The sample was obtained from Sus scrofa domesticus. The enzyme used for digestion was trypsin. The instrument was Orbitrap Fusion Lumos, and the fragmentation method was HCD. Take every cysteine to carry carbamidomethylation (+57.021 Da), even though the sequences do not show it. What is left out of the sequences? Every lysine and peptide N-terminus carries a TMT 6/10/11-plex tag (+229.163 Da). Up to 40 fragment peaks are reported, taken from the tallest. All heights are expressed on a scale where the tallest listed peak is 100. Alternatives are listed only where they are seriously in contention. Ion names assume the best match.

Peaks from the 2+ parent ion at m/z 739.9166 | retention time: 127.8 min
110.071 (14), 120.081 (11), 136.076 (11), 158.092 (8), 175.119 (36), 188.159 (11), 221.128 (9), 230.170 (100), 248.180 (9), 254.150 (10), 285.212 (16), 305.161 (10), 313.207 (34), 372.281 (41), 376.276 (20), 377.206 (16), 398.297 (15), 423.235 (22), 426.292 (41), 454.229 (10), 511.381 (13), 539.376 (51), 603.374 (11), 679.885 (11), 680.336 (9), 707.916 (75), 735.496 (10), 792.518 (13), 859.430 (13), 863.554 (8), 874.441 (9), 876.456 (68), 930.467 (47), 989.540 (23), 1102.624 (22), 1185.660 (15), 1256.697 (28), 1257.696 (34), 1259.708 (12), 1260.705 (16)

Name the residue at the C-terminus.
R, arginine.

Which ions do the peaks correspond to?
120.081 -> imm F, 158.092 -> y1-NH3, 175.119 -> y1, 230.170 -> cleaved tag, 254.150 -> internal PVG, 305.161 -> y2-NH3, 377.206 -> b1, 423.235 -> y3, 426.292 -> b2-CH4SO, 454.229 -> internal PVGAE, 539.376 -> b3-CH4SO, 603.374 -> b3, 680.336 -> y6, 707.916 -> precursor-CH4SO^2, 735.496 -> b5-CH4SO, 792.518 -> b6-CH4SO, 859.430 -> y8-NH3, 863.554 -> b7-CH4SO, 876.456 -> y8, 989.540 -> y9, 1102.624 -> y10

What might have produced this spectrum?
- M[+15.9949]ILPVGAETFR, 99%

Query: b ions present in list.
b1 and b3.

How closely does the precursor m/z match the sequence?
m/z calculated: 739.9156. Resulting error: +1.4 ppm.